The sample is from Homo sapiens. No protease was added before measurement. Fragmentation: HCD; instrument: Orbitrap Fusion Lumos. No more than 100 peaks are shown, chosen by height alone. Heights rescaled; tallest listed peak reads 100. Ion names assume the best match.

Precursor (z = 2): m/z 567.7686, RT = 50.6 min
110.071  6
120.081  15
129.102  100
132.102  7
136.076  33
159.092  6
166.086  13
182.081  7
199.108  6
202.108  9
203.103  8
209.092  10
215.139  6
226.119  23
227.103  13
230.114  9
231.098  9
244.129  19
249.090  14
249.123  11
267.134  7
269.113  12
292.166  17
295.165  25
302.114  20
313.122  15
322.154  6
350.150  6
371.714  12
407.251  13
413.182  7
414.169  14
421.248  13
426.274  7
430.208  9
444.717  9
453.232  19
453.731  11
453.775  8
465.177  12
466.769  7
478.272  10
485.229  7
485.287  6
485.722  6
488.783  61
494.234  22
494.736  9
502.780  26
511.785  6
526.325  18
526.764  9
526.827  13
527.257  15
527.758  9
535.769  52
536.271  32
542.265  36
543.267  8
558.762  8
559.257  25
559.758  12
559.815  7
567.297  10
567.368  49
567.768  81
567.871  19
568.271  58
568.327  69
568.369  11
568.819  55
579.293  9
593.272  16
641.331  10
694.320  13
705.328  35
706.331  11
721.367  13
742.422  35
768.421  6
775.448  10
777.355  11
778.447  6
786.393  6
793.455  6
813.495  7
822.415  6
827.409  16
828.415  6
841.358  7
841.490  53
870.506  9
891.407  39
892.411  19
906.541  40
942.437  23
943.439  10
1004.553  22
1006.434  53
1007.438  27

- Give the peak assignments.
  [(166.09, "y1 +F"), (313.12, "y2 +M(+15.99)"), (414.17, "y3 +T"), (542.27, "y4 +K"), (705.33, "y5 +Y"), (891.41, "y6 +W"), (1006.43, "y7 +D"), (244.13, "b2 +KD"), (430.21, "b3 +W"), (593.27, "b4 +Y"), (721.37, "b5 +K"), (822.42, "b6 +T"), (485.23, "b7 2+ +M(+15.99)"), (249.12, "y2-CH4SO"), (641.33, "y5-CH4SO"), (827.41, "y6-CH4SO"), (942.44, "y7-CH4SO"), (226.12, "b2-H2O"), (227.10, "b2-NH3"), (413.18, "b3-NH3"), (535.77, "parent-CH4SO 2+"), (558.76, "parent-H2O 2+"), (559.26, "parent-NH3 2+"), (567.77, "parent 2+"), (465.18, "internal DWY"), (579.29, "internal WYKT"), (120.08, "immonium F"), (136.08, "immonium Y"), (159.09, "immonium W"), (536.27, "parent-CH4SO 2+ isotope"), (543.27, "y4 isotope"), (559.76, "parent-NH3 2+ isotope"), (568.27, "parent 2+ isotope"), (706.33, "y5 isotope"), (828.42, "y6-CH4SO isotope"), (892.41, "y6 isotope"), (943.44, "y7-CH4SO isotope"), (1007.44, "y7 isotope")]

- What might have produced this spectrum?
  KDWYKTM(+15.99)F (secure, 99%)
Another precursor seems to contribute: TQKRLDVYL (2+, m/z 568.33): y1 132.10, b2 230.11, y2 295.17, b6 742.42, y6 778.45, b7 841.49, y7 906.54, b8 1004.55